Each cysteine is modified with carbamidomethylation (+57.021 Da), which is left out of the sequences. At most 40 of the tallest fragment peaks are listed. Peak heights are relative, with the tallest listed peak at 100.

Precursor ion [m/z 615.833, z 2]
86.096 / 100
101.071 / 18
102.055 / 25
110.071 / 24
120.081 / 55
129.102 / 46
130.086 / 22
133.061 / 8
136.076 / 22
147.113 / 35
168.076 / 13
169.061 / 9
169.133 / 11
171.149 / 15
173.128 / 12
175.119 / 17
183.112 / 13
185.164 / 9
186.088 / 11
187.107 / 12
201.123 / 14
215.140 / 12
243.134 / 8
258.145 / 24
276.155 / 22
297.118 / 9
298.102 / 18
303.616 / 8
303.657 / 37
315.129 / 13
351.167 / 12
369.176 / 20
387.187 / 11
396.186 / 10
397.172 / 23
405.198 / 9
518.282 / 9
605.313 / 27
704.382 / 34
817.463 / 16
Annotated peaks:
| m/z | ion |
|---|---|
| 147.113 | y1 +K |
| 276.155 | y2 +E |
| 405.198 | y3 +E |
| 518.282 | y4 +I |
| 605.313 | y5 +S |
| 704.382 | y6 +V |
| 817.463 | y7 +I |
| 186.088 | b2 +QG |
| 315.129 | b3 +E |
| 129.102 | y1-H2O |
| 130.086 | y1-NH3 |
| 258.145 | y2-H2O |
| 387.187 | y3-H2O |
| 168.076 | b2-H2O |
| 169.061 | b2-NH3 |
| 297.118 | b3-H2O |
| 298.102 | b3-NH3 |
| 396.186 | b4-H2O |
| 397.172 | b4-NH3 |
| 101.071 | a1 |
| 173.128 | int(SI-CO) |
| 183.112 | int(SI-H2O) |
| 187.107 | int(VS) |
| 201.123 | int(SI) |
| 215.140 | int(IE-CO) |
| 243.134 | int(IE) |
| 86.096 | imm. L/I |
| 102.055 | imm. E |
Top candidate: QGEVIVSIEEK
Chance of being right: 99%
PTMs: none; Explained intensity: 71%; From protein: Nuclear autoantigenic sperm protein (NASP, P49321); Location: 263-273; Protein's organism: Homo sapiens

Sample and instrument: Organisms in this study: Caenorhabditis elegans and Homo sapiens. The protein sample was treated with trypsin for digestion. Run on Q Exactive HF, fragmented with HCD.